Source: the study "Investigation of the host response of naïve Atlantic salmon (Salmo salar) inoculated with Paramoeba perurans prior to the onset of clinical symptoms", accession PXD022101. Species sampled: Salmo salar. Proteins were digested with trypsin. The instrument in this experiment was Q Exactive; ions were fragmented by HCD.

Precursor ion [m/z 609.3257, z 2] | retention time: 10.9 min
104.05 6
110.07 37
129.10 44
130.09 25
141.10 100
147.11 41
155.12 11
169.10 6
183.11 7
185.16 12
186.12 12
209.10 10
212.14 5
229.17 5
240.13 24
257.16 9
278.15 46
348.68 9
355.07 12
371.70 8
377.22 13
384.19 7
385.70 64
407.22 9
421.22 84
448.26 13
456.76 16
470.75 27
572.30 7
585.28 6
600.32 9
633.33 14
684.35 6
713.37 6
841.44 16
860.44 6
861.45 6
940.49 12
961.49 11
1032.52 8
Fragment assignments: y1 = 147.11, y2 = 278.15, y3 = 377.22, y4 = 448.26, y6 = 713.37, y7 = 860.44, y8 = 961.49, y9 = 1032.52, b2 = 257.16, b5 = 633.33, b6(2+) = 385.70, b7 = 841.44, b7(2+) = 421.22, b8 = 940.49, b8(2+) = 470.75, y1-18 = 129.10, y1-17 = 130.09, y6-17(2+) = 348.68, b2-17 = 240.13, a2 = 229.17, parent-18(2+) = 600.32, int(HA) = 209.10, Imm-M = 104.05, Imm-H = 110.07, y7 isotope = 861.45
Candidates, best first:
1. K[Carbamidomethyl]ATFQHAVMK | 80%
2. [Carbamidomethyl]-KATFQHAVMK | 10%
Positional isomers that this scan does not fully resolve.
Protein match: Albumin 1 (alb1, P21848)
Position in protein: 200-209